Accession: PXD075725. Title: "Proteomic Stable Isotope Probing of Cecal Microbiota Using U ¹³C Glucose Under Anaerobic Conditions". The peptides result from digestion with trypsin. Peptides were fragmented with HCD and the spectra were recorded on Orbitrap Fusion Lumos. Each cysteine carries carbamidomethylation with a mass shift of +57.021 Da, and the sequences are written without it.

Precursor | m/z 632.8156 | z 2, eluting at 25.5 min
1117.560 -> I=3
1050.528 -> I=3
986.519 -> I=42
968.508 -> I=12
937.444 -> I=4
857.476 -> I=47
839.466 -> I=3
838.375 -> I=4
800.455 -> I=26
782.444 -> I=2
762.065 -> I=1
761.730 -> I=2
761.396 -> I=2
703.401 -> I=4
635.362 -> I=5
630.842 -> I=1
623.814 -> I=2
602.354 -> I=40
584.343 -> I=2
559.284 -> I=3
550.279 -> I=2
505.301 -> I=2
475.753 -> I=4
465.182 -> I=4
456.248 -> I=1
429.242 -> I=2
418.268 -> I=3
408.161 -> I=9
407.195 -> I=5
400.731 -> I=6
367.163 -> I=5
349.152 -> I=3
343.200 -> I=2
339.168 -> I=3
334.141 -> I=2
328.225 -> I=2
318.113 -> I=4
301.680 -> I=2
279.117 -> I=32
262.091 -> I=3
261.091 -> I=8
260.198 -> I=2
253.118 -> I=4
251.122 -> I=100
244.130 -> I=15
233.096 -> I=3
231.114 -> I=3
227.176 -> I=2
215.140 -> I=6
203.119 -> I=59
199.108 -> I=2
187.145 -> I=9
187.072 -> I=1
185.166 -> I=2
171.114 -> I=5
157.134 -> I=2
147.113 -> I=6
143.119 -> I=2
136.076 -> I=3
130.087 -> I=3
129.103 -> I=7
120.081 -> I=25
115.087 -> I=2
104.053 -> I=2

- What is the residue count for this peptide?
  12 residues in total.

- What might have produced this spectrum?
  FMEGPTPSGTIK
Probability correct: 99%
Not ruled out: none in contention

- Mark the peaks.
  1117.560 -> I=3 y11
1050.528 -> I=3 ?
986.519 -> I=42 y10
968.508 -> I=12 y10-H2O
937.444 -> I=4 ?
857.476 -> I=47 y9
839.466 -> I=3 y9-H2O
838.375 -> I=4 ?
800.455 -> I=26 y8
782.444 -> I=2 y8-H2O
762.065 -> I=1 ?
761.730 -> I=2 ?
761.396 -> I=2 ?
703.401 -> I=4 y7
635.362 -> I=5 ?
630.842 -> I=1 ?
623.814 -> I=2 precursor-H2O²⁺
602.354 -> I=40 y6
584.343 -> I=2 y6-H2O
559.284 -> I=3 y11²⁺
550.279 -> I=2 y11-H2O²⁺
505.301 -> I=2 y5
475.753 -> I=4 ?
465.182 -> I=4 b4
456.248 -> I=1 internal PSGTI
429.242 -> I=2 y9²⁺
418.268 -> I=3 y4
408.161 -> I=9 b3
407.195 -> I=5 ?
400.731 -> I=6 y8²⁺
367.163 -> I=5 ?
349.152 -> I=3 ?
343.200 -> I=2 y7-H2O²⁺
339.168 -> I=3 ?
334.141 -> I=2 ?
328.225 -> I=2 ?
318.113 -> I=4 internal MEG
301.680 -> I=2 y6²⁺
279.117 -> I=32 b2
262.091 -> I=3 ?
261.091 -> I=8 internal ME
260.198 -> I=2 y2
253.118 -> I=4 ?
251.122 -> I=100 a2
244.130 -> I=15 ?
233.096 -> I=3 internal ME-CO
231.114 -> I=3 ?
227.176 -> I=2 ?
215.140 -> I=6 internal TI
203.119 -> I=59 ?
199.108 -> I=2 internal PT
187.145 -> I=9 internal TI-CO
187.072 -> I=1 internal EG
185.166 -> I=2 ?
171.114 -> I=5 internal PT-CO
157.134 -> I=2 ?
147.113 -> I=6 y1
143.119 -> I=2 ?
136.076 -> I=3 ?
130.087 -> I=3 y1-NH3
129.103 -> I=7 y1-H2O
120.081 -> I=25 F immonium
115.087 -> I=2 ?
104.053 -> I=2 M immonium

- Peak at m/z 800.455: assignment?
  That's y8 at m/z 800.455, in other words the last 8 residues (PTPSGTIK), charge 1+.